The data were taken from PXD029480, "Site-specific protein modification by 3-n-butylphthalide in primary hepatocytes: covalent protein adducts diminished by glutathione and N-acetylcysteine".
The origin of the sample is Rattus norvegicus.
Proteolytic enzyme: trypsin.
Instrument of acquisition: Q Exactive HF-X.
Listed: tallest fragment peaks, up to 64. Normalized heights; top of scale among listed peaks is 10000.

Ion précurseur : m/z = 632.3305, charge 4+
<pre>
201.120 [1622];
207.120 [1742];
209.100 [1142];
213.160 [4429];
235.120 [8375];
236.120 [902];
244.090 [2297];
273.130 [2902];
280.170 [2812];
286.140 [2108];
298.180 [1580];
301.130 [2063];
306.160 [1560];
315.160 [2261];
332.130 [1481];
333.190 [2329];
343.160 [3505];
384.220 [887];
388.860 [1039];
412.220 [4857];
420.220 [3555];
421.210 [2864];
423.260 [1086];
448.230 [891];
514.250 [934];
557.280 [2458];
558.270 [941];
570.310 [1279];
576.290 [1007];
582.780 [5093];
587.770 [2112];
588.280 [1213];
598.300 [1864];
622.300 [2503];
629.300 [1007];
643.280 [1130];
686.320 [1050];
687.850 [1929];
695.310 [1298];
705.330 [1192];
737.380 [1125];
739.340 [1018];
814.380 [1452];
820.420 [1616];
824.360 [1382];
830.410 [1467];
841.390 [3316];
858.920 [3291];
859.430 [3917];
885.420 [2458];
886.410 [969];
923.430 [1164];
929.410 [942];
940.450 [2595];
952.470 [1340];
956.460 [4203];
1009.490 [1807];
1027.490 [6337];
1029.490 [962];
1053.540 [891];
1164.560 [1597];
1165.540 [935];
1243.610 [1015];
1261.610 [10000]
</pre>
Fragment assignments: 1261.610 y11 | 235.120 internal PH | 1027.490 y9 | 582.780 y10(2+) | 412.220 internal PSIN | 213.160 b2 | 956.460 y8 | 420.220 y3 | 343.160 internal GGEV | 858.920 y16(2+) | 421.210 y11(3+) | 622.300 y11-H2O(2+) | 557.280 y4 | 885.420 y7 | 333.190 y2 | 244.090 internal GGE | 286.140 internal GEV | 301.130 internal NW | 687.850 y12(2+) | 598.300 internal PSINW | 1009.490 y9-H2O | 1164.560 y10 | 830.410 y15(2+) | 814.380 y6 | 737.380 y13(2+) | 686.320 y5 | 388.860 y10(3+) | 1243.610 y11-H2O | 576.290 internal PHAAAQ | 514.250 y9(2+) | 448.230 internal PHAAA | 1053.540 b10
Putative peptide: VIPSINWGGEVIPHAAAQEHSWK (high)
Modified residues: none
Monoisotopic mass: 2525.2815 Da
Precursor mass error: +4.5 ppm
Explained intensity: 64%
Backbone bonds with an ion: 15 of 22
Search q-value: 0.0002
Cleavage: one end was not made by the enzyme